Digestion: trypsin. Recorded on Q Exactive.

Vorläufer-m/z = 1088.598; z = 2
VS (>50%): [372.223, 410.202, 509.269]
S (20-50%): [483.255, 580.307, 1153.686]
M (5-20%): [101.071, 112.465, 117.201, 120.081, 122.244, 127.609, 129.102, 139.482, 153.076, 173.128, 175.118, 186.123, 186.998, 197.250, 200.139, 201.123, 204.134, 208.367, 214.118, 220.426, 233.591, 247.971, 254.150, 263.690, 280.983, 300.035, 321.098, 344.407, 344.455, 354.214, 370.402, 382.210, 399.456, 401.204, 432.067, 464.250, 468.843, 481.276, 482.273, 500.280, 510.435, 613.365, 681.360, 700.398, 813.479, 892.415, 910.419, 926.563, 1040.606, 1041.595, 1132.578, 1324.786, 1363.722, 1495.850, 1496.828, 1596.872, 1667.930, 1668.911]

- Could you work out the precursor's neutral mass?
  The value is 2175.181 Da, the product of (m/z − 1.00728) and 2.

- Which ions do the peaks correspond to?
  204.134: y2; 372.223: y4; 500.280: y5; 613.365: y6; 700.398: y7; 813.479: y8; 926.563: y9; 1040.606: y10; 1153.686: y11; 1495.850: y15; 1596.872: y16; 1667.930: y17; 410.202: b4; 509.269: b5; 580.307: b6; 681.360: b7; 910.419: b10; 1363.722: b14; 129.102: y1-H2O; 186.123: y2-H2O; 354.214: y4-H2O; 483.255: y5-NH3; 892.415: b10-H2O; 254.150: a3; 382.210: a4; 481.276: a5; 173.128: internal LS-CO; 201.123: internal LS; 101.071: imm. Q

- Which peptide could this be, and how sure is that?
  [Gln->pyro-Glu]-QGIQVATGDGILNLLSLQPAGK (prob. 0.99)

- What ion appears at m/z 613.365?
  m/z 613.365 = y6; the last 6 residues (LQPAGK), charge 1+.